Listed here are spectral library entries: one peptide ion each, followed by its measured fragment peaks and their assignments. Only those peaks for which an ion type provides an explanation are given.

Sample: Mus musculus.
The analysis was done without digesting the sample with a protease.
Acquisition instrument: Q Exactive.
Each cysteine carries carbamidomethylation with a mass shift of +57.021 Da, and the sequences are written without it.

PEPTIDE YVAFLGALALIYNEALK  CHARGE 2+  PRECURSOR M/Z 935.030
120.081:86% (immonium F)
129.102:67% (y1-18)
136.076:67% (immonium Y)
219.113:11% (int(AF))
235.143:48% (a2)
263.138:47% (b2)
318.179:8% (int(VAF))
331.235:10% (y3)
334.175:80% (b3)
453.247:24% (a4)
481.243:9% (b4)
574.319:10% (y5)
737.382:42% (y6)
835.469:10% (b8)
850.464:56% (y7)
1034.590:89% (y9)
1147.669:68% (y10)
1275.733:100% (y12)
Certainty: high

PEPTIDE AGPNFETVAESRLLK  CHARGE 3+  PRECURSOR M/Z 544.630
102.055:6% (immonium E)
120.081:25% (immonium F)
129.066:6% (b2)
129.102:37% (y1-18)
130.086:5% (y1-17)
147.112:7% (y1)
212.102:10% (int(PN))
226.118:4% (b3)
508.807:5% (y9(2+))
616.412:7% (y5)
745.458:6% (y6)
816.491:23% (y7)
1016.608:6% (y9)
1127.640:6% (y10-18)
1145.645:20% (y10)
1292.709:29% (y11)
1389.733:6% (y12-17)
1406.760:33% (y12)
1486.792:16% (y13-17)
1503.807:100% (y13)
1543.812:8% (y14-17)
1560.835:20% (y14)
Certainty: high

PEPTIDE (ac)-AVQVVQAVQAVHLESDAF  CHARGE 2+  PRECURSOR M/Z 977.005
101.070:10% (immonium Q)
110.072:9% (immonium H)
120.081:44% (immonium F)
166.086:10% (y1)
213.123:27% (b2)
228.134:39% (int(VQ))
237.123:5% (y2)
274.103:7% (int(SDA))
327.202:9% (int(VQV))
341.181:72% (b3)
440.249:100% (b4)
539.319:35% (b5)
738.414:44% (b7)
818.369:25% (y7)
837.477:13% (b8)
917.446:6% (y8)
988.475:7% (y9)
1116.536:6% (y10)
1215.587:10% (y11)
1286.624:12% (y12)
1397.673:13% (y13-17)
1414.676:7% (y13)
Certainty: high